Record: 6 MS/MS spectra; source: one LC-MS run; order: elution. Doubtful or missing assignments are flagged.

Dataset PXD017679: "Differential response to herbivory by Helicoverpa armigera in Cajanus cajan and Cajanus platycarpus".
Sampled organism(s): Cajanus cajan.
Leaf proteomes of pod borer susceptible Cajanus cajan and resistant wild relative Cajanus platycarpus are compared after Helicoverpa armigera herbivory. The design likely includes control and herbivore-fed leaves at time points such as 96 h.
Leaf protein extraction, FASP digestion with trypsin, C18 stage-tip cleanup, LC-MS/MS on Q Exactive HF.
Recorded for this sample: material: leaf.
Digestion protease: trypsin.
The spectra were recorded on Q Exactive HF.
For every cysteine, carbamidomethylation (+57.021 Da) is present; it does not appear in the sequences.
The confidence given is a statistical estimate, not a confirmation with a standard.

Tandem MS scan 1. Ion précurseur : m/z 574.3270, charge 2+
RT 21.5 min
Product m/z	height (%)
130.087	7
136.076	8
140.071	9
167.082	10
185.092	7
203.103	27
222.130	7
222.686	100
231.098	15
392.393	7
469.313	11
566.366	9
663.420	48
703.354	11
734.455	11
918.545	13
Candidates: {"AASPSAPPPPKK": "strong"}
Peaks accounted for:
130.087,y(1)-NH3
469.313,y(4)
566.366,y(5)
663.420,y(6)
734.455,y(7)
918.545,y(9)

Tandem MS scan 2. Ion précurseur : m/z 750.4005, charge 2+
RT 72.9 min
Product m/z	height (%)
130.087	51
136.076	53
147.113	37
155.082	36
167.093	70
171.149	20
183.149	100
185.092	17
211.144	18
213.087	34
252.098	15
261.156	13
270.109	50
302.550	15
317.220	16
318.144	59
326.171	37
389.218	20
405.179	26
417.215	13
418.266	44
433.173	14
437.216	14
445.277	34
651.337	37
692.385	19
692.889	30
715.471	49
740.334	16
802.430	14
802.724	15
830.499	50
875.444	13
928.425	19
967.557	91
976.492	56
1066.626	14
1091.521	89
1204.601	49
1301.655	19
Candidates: {"DPGYVHDALLTGLK selected as M+1": "very strong"}
Peaks accounted for:
130.087,y(1)-NH3
136.076,Y immonium
147.113,y(1)
185.092,a(2)
213.087,b(2)
252.098,b(3)-H2O
270.109,b(3)
317.220,y(3)
318.144,int PGY
405.179,a(4)
417.215,int PGYV
418.266,y(4)
433.173,b(4)
437.216,int HDAL
692.385,y(13) 2+
692.889,y(13) 2+ 13C
715.471,y(7)
830.499,y(8)
967.557,y(9)
1066.626,y(10)

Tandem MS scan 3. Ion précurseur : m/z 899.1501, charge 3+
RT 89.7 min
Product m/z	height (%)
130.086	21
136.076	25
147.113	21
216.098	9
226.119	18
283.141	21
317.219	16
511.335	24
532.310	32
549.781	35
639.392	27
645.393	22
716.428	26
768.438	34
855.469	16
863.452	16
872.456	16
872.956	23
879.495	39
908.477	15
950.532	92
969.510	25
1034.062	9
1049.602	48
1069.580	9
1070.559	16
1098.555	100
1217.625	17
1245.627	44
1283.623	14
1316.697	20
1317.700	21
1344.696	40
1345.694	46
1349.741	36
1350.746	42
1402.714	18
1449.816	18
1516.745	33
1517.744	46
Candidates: {"RQLLQESNEFVGDKVAYALSQGLK selected as M+2": "very strong"}
Peaks accounted for:
130.086,y(1)-NH3
136.076,Y immonium
147.113,y(1)
216.098,int SQ
317.219,y(3)
511.335,b(4)
532.310,y(5)
549.781,b(9) 2+
639.392,b(5)
645.393,y(6)
716.428,y(7)
768.438,b(6)
855.469,b(7)
863.452,b(15)-H2O 2+
872.456,b(15) 2+
872.956,b(15) 2+ 13C
879.495,y(8)
950.532,y(9)
969.510,b(8)
1049.602,y(10)
1070.559,a(9)
1098.555,b(9)
1217.625,b(22) 2+
1245.627,b(10)
1316.697,a(11)
1317.700,a(11) 13C
1344.696,b(11)
1345.694,b(11) 13C
1349.741,y(13)
1350.746,y(13) 13C
1516.745,b(13)
1517.744,b(13) 13C

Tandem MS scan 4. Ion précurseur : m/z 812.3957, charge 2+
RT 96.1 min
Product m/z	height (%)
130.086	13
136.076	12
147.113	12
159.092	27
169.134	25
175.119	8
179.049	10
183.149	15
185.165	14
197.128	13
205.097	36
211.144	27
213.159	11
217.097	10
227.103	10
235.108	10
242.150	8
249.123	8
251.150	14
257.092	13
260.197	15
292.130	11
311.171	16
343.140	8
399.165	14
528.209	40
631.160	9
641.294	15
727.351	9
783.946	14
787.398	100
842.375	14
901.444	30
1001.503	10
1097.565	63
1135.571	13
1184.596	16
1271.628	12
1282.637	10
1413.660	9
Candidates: {"FGFSSPVNPWDEIK selected as M+1": "very strong"}
Peaks accounted for:
130.086,y(1)-NH3
147.113,y(1)
159.092,W immonium
169.134,int PV-CO
197.128,int PV
205.097,b(2)
217.097,int FS-H2O
235.108,int FS
260.197,y(2)
292.130,int GFS
311.171,int PVN
399.165,int PWD
528.209,int PWDE
641.294,int PWDEI
787.398,y(6)
901.444,y(7)
1097.565,y(9)
1184.596,y(10)
1271.628,y(11)

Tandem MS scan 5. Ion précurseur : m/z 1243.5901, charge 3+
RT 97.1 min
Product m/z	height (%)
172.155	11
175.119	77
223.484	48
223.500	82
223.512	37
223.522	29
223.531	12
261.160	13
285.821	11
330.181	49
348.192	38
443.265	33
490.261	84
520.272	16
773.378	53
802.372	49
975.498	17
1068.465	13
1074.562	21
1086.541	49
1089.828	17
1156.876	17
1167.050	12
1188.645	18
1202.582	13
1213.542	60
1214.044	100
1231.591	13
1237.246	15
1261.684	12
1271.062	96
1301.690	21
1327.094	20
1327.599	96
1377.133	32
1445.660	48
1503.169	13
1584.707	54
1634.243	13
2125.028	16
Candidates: {"FLSIVYDHVIN[Deamidated]PGHWTEDMRDDALEPADLSDR selected as M+1": "strong"}
Peaks accounted for:
175.119,y(1)
261.160,b(2)
330.181,b(3)-H2O
348.192,b(3)
443.265,b(4)-H2O
490.261,y(4)
773.378,y(7)
802.372,y(14) 2+
975.498,b(8)
1074.562,b(9)
1086.541,y(10)
1213.542,y(21) 2+
1214.044,y(21) 2+ 13C
1237.246,precursor-H2O 3+
1271.062,y(22) 2+
1327.599,y(23) 2+
1377.133,y(24) 2+
1445.660,y(25) 2+
1503.169,y(26) 2+
1584.707,y(27) 2+
1634.243,y(28) 2+
2125.028,b(18)

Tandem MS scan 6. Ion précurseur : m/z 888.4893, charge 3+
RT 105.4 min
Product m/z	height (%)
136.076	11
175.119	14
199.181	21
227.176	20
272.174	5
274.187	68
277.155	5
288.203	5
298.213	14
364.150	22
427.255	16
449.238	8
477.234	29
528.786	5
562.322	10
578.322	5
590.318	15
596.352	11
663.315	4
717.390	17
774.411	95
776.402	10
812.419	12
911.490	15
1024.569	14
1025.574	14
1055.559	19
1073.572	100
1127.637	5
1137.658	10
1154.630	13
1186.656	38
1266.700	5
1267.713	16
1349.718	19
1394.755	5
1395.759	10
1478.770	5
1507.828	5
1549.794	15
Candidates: {"RPIPSIYNNVLQELIVQQHLMR selected as M+2": "moderate", "RPIPSIYNNVLQ[Deamidated]ELIVQQHLMR selected as M+1": "very weak"}
A deamidated peptide is hard to tell from a heavier isotope of the unmodified one.
Peaks accounted for under the best match:
136.076,Y immonium
175.119,y(1)
812.419,y(6)
911.490,y(7)
1024.569,y(8)
1025.574,y(8) 13C
1055.559,b(9)
1137.658,y(9)
1154.630,b(10)
1266.700,y(10)
1267.713,b(11)
1394.755,y(11)
1395.759,b(12)
1507.828,y(12)